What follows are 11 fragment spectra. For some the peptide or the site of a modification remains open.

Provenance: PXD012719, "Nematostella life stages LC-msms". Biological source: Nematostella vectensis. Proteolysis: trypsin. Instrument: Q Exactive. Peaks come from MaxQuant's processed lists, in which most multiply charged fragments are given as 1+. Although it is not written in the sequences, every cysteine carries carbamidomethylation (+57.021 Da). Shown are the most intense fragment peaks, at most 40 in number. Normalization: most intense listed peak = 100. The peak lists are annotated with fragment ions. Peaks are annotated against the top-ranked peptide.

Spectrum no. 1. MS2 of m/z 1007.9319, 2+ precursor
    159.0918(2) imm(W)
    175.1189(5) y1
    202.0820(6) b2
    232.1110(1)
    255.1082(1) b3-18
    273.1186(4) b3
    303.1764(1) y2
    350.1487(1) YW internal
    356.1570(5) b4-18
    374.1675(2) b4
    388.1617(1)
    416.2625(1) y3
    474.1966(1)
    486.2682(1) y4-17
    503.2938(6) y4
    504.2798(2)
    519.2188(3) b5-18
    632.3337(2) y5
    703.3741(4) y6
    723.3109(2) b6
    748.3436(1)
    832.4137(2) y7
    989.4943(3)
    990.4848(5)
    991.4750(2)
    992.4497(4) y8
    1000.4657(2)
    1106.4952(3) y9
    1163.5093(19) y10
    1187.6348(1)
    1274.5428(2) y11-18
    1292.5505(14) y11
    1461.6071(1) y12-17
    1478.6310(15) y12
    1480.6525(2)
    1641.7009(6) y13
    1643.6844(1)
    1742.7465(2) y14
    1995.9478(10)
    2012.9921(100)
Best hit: NSATYWEGNCEAESLQR - very high, 99%

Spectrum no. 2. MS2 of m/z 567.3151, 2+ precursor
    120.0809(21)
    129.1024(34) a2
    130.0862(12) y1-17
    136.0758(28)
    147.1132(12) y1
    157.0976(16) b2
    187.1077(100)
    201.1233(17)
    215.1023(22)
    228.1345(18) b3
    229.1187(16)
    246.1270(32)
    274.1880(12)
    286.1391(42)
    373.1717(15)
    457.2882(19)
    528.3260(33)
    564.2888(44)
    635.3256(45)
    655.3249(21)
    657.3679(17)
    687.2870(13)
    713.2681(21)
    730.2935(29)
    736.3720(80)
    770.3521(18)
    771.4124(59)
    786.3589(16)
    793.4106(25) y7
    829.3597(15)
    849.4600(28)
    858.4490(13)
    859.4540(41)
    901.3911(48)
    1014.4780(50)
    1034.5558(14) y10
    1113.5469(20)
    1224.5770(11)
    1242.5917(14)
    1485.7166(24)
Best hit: VGALSVEMISK - high, 90%

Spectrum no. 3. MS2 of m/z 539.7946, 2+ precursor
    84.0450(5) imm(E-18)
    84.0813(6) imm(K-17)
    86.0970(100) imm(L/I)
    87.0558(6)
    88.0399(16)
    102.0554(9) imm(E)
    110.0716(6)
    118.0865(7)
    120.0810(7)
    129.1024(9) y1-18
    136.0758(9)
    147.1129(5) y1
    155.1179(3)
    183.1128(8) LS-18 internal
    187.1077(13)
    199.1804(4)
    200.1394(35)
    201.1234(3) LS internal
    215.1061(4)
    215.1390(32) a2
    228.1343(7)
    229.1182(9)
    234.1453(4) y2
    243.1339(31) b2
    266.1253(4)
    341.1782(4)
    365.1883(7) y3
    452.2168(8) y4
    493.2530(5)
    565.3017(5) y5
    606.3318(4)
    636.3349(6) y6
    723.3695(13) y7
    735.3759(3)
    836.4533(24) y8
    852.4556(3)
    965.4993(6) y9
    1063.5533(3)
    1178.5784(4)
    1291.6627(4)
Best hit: IELSALSMSK - very high, 99%

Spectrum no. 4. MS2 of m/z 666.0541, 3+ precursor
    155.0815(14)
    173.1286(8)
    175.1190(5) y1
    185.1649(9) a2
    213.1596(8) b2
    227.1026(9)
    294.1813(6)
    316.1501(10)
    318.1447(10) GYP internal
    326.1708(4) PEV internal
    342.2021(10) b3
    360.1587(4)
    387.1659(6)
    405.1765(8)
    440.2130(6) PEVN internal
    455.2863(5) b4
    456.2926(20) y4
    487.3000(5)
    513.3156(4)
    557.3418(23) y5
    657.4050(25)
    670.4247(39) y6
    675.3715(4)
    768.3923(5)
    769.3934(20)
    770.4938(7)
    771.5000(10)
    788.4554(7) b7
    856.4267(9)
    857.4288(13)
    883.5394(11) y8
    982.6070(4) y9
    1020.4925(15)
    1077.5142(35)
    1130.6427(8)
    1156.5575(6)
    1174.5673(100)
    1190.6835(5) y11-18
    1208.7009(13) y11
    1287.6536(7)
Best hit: LVELLGYPEVNVLTPALR - very high, 99%

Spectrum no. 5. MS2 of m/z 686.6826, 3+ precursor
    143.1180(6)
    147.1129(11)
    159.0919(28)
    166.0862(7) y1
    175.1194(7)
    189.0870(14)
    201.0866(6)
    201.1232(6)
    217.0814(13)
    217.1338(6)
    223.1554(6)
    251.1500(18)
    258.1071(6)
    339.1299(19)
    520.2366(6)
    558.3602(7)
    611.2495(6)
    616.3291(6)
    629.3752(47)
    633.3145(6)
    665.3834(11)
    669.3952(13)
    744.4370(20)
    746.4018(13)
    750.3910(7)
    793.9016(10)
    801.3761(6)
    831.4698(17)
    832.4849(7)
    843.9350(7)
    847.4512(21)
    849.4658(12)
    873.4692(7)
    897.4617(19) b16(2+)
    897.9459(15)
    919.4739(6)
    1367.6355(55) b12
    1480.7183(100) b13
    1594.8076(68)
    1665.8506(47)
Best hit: SSRPEVATHLCELLAEVF - low, 60%

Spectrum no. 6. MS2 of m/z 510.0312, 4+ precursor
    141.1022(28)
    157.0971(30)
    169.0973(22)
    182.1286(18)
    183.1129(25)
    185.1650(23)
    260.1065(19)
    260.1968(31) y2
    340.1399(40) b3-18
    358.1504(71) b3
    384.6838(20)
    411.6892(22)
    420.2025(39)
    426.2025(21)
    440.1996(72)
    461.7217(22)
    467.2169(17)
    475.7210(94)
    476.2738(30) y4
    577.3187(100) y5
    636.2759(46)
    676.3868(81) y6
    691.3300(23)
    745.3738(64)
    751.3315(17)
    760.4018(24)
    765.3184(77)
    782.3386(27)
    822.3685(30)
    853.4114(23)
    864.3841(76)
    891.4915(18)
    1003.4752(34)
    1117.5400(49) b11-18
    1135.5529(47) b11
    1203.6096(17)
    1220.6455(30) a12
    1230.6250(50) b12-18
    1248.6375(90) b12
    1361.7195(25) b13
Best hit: GYHPEGKPPATLIVTSELK - high, 90%

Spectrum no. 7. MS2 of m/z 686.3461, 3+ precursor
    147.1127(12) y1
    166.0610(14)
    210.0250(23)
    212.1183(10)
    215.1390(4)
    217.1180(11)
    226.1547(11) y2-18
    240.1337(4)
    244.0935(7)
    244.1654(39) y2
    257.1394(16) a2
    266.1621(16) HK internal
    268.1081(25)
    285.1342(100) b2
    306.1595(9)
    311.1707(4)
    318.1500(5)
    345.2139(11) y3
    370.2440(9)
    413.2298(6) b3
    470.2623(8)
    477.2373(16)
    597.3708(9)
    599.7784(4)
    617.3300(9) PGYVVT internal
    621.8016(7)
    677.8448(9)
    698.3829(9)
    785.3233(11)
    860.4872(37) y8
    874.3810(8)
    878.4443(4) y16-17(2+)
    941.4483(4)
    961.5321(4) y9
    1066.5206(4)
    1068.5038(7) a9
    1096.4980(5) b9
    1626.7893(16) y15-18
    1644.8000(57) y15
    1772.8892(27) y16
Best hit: FHKPGDNYHTPGYVVTPK - high, 90%

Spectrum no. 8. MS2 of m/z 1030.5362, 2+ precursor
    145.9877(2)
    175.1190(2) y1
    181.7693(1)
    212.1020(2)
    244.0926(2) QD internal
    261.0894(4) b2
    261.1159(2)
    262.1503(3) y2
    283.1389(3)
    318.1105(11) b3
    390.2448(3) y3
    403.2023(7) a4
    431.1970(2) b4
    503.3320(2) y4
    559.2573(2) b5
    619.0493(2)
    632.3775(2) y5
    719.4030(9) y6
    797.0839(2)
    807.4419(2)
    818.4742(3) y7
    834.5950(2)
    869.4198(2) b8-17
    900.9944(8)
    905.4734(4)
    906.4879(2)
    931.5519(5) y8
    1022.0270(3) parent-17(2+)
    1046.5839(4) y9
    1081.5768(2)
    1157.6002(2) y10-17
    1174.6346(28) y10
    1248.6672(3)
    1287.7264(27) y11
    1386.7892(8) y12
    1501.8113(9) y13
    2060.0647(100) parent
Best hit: MEGLQDVIQDIVSEIKSR - very high, 99%

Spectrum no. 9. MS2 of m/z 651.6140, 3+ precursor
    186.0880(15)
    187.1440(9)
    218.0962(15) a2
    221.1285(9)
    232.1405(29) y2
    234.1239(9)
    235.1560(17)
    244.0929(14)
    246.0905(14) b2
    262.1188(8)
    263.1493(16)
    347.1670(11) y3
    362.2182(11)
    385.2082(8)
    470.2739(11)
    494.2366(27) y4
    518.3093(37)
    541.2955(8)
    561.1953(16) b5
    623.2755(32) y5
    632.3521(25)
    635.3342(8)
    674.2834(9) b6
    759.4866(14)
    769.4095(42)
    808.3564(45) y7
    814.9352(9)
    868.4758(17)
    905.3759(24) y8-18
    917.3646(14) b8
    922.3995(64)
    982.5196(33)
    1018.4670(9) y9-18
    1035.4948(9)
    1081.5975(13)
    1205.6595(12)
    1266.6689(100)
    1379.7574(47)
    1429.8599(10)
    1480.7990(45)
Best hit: NMEDAINELDGQEFDGR - very high, 99%

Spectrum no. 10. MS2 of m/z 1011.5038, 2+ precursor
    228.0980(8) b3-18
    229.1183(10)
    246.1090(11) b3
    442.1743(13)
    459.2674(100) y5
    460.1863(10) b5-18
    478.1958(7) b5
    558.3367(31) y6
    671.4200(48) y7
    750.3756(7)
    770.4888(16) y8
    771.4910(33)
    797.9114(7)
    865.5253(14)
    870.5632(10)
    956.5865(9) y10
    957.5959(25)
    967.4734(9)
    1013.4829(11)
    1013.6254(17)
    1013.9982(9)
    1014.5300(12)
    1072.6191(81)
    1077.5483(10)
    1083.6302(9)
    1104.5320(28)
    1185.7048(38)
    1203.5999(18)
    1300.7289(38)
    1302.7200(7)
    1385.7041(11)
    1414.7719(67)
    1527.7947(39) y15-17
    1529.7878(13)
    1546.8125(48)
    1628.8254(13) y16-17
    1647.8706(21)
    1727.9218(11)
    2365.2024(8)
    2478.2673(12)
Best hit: SASMTMNDIDSVVLVGGGIR - high, 90%

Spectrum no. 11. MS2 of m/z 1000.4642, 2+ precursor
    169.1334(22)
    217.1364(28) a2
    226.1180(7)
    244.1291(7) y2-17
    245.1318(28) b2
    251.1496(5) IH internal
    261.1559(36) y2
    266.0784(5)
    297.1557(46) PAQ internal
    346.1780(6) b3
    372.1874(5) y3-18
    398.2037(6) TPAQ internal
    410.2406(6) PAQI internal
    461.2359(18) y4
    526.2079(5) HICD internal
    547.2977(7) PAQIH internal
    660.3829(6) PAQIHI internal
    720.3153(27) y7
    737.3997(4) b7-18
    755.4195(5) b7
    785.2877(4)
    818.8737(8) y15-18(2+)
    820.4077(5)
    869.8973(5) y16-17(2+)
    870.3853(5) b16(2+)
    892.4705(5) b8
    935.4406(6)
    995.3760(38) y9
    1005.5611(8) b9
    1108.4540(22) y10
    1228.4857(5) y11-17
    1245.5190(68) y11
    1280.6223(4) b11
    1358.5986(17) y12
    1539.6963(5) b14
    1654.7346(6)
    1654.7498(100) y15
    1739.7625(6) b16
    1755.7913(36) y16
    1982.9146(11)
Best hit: LMTPAQIHICDGSDAENK - very high, 99%